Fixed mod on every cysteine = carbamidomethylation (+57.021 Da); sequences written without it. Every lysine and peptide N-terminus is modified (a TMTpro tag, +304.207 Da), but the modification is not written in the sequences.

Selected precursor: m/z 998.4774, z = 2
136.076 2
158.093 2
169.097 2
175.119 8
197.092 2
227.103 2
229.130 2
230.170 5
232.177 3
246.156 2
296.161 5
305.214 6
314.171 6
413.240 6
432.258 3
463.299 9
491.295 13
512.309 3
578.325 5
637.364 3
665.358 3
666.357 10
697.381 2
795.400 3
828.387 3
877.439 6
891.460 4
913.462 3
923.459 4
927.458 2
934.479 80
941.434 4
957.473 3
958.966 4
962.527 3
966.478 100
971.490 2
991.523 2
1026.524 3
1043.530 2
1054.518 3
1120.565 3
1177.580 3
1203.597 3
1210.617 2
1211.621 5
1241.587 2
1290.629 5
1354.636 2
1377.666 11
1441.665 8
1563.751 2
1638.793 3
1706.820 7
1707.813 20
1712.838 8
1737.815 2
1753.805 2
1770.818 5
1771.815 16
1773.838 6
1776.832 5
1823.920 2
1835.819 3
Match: WSSM(ox)EIM(ox)EAYSVAR
ID confidence: firm, 99%
Backbone bonds with an ion: 10 of 13
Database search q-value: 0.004
From protein: Voltage-gated potassium channel subunit beta-2 (Kcnab2, P62482)
Annotation:
* 175.119 = y(1)
* 246.156 = y(2)
* 432.258 = y(4)
* 666.357 = y(6)
* 795.400 = y(7)
* 491.295 = b(1)
* 578.325 = b(2)
* 665.358 = b(3)
* 941.434 = b(5)
* 1054.518 = b(6)
* 158.093 = y(1)-17
* 229.130 = y(2)-17
* 991.523 = y(9)-64
* 1120.565 = y(10)-64
* 1354.636 = y(12)-64
* 1441.665 = y(13)-64
* 877.439 = b(5)-64
* 463.299 = a(1)
* 637.364 = a(3)
* 1026.524 = a(6)
* 966.478 = precursor-64(2+)
* 136.076 = imm. Y
* 305.214 = tag ion

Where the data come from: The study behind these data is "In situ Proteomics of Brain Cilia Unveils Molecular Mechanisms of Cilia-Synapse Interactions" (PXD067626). Sample species: Mus musculus. Experimental condition: extract: streptavidin-enriched biotinylated proteins; fraction: fraction 7. The peptides result from digestion with trypsin. The fragmentation method was HCD.